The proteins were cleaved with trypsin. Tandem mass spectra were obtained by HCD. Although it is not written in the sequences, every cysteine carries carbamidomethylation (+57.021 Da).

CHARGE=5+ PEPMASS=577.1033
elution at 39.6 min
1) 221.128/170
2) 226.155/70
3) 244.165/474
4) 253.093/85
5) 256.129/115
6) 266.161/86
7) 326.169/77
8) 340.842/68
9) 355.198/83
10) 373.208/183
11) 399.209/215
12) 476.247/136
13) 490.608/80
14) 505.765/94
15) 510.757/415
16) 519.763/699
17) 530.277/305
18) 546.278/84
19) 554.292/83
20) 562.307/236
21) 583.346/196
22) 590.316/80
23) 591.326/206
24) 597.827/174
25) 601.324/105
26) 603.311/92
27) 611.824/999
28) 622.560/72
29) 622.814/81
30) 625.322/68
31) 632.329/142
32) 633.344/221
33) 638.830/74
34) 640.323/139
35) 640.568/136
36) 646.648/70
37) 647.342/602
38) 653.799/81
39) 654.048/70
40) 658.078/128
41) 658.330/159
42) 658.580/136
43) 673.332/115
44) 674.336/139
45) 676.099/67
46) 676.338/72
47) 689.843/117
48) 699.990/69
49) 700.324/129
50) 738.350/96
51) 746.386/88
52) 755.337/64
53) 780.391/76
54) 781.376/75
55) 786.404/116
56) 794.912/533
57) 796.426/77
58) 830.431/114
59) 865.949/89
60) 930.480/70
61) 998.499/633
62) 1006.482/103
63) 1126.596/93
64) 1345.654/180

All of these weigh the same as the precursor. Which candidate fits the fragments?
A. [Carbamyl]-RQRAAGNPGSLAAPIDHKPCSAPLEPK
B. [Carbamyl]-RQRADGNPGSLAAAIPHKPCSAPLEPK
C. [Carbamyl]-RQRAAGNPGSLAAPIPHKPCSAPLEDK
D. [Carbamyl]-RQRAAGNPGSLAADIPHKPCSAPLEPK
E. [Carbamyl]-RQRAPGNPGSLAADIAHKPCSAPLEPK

A, peptide [Carbamyl]-RQRAAGNPGSLAAPIDHKPCSAPLEPK. The b and y ions that match come to 17 for A, 7 for B, 12 for C, 15 for D and 7 for E.

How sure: 0.99
Peak identities:
y2: 244.17
y3: 373.21
y5: 583.35
y9: 998.50
y10: 1126.60
y11 2+: 632.33
y12 2+: 689.84
y13 2+: 746.39
y14 2+: 794.91
y14 3+: 530.28
y15 2+: 830.43
y16 2+: 865.95
b7 2+: 399.21
b9 2+: 476.25
b10 2+: 519.76
b12 2+: 611.82
b13 2+: 647.34
y2-H2O: 226.16
y3-H2O: 355.20
y14-NH3 2+: 786.40
b7-NH3: 780.39
b10-H2O 2+: 510.76
b12-NH3 2+: 603.31
b13-NH3 2+: 638.83
int. DH: 253.09
int. SAP: 256.13
int. HK: 266.16
int. PID: 326.17
int. PIDHK: 591.33